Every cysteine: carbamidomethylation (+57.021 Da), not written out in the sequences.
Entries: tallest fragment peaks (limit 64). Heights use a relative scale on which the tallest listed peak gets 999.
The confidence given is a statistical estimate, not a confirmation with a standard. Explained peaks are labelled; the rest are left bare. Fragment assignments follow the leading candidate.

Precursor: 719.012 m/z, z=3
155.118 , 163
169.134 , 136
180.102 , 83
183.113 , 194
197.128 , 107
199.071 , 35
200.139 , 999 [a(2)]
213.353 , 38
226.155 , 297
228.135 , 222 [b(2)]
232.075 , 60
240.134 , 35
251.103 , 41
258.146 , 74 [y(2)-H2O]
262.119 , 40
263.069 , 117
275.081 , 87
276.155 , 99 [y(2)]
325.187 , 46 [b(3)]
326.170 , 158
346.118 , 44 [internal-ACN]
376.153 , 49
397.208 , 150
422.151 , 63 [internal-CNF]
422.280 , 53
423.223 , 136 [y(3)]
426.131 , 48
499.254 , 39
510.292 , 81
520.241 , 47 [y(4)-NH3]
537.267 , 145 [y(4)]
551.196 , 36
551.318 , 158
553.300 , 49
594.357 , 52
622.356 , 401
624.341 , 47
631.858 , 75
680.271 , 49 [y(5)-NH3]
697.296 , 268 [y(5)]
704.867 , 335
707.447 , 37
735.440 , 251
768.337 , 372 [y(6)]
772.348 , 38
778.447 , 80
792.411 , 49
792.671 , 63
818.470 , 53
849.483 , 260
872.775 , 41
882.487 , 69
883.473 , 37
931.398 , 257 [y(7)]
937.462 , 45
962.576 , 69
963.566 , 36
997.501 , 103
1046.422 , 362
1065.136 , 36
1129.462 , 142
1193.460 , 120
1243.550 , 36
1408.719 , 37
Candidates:
  NLPKPVDALM[Oxidation]EYACNFEK 90%
Mods: oxidation on M10 | Elemental formula: C95H147N23O30S2 | Monoisotopic mass: 2154.0126 Da | Bond coverage: 8 of 17 | Taxon: Dreissena polymorpha

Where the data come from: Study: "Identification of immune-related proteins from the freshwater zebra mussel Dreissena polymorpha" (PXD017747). The origin of the sample is Dreissena polymorpha. Digestion protease: trypsin. MS/MS acquired on Q Exactive HF.